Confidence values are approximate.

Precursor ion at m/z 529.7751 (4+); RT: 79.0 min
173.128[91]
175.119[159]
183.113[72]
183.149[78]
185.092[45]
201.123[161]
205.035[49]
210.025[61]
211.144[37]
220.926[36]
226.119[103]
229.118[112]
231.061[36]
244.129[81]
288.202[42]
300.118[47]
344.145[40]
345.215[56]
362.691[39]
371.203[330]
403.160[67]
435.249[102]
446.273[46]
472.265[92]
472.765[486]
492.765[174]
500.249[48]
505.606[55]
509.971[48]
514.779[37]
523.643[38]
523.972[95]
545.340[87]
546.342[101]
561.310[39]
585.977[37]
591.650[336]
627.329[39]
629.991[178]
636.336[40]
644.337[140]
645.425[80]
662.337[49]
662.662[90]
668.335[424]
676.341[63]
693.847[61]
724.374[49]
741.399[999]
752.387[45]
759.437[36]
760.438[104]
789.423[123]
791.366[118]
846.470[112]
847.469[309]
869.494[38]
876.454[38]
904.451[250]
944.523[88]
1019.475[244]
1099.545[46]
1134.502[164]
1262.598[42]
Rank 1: IDDLRYQIDDKPNNQIR [99%]
Calculated mass: 2115.0709 Da
Bonds covered: 10 of 16
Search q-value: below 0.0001
Species: Homo sapiens
Observed mass: 2115.071 Da
Residues whose order the peaks leave open: L4-Q7, P12-Q15
Peak annotations: y1 at 175.119, a2 at 201.123, b2 at 229.118, internal DD at 231.061, internal DK at 244.129, y2 at 288.202, b3 at 344.145, y6-NH3^2 at 362.691, y6^2 at 371.203, y7^2 at 435.249, y8^2 at 492.765, internal DDLR at 500.249, internal LRYQ at 561.310, y14^3 at 591.650, y15^3 at 629.991, y11-NH3^2 at 662.337, y16^3 at 668.335, y6-NH3 at 724.374, y6 at 741.399, y7 at 869.494, a7 at 876.454, b7 at 904.451, y9 at 1099.545
Probable co-eluting peptide: LPSDVVTAVR (2+, m/z 528.81): b2 at 211.144, y4 at 446.273, y5 at 545.340, y7 at 759.437, y8 at 846.470

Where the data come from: Species listed for the study: Homo sapiens and Mus musculus. Proteolytic enzyme: trypsin. Instrument used: Q Exactive.